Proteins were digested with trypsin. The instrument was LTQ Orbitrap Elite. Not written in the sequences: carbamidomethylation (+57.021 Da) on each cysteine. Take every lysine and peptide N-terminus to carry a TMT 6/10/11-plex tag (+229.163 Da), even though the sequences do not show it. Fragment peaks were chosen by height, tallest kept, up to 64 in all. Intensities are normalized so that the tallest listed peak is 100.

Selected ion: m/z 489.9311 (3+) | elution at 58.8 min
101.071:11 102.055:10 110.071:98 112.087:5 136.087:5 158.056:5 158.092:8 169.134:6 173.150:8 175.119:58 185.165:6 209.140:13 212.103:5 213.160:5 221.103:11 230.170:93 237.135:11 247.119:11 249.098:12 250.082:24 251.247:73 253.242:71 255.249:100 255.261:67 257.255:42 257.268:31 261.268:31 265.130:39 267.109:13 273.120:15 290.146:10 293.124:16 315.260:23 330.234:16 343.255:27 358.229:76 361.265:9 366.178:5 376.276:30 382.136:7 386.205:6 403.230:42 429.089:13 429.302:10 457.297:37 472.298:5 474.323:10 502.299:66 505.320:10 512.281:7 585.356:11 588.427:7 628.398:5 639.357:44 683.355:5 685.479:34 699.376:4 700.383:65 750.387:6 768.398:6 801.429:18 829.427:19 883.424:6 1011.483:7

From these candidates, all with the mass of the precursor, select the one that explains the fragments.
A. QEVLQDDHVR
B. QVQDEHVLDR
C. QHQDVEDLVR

(B)
Matches among the b and y ions: 2 for A, 13 for B and 3 for C.

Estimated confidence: 99%
Peaks accounted for: imm H at 110.071 | cleaved tag at 230.170 | b1 at 358.229 | y4 at 502.299 | b4 at 700.383 | y1 at 175.119 | y5 at 639.357 | y3 at 403.230 | b2 at 457.297 | b5 at 829.427 | a5 at 801.429 | a1 at 330.234 | y2-NH3 at 273.120 | b3 at 585.356 | imm Q at 101.071 | imm E at 102.055 | a2 at 429.302 | y2 at 290.146 | y1-NH3 at 158.092 | int DEH at 382.136 | y8 at 1011.483 | y3-NH3 at 386.205 | y7 at 883.424 | y6 at 768.398 | y6-H2O at 750.387 | int EHV at 366.178 | b4-NH3 at 683.355 | imm R-NH3 at 112.087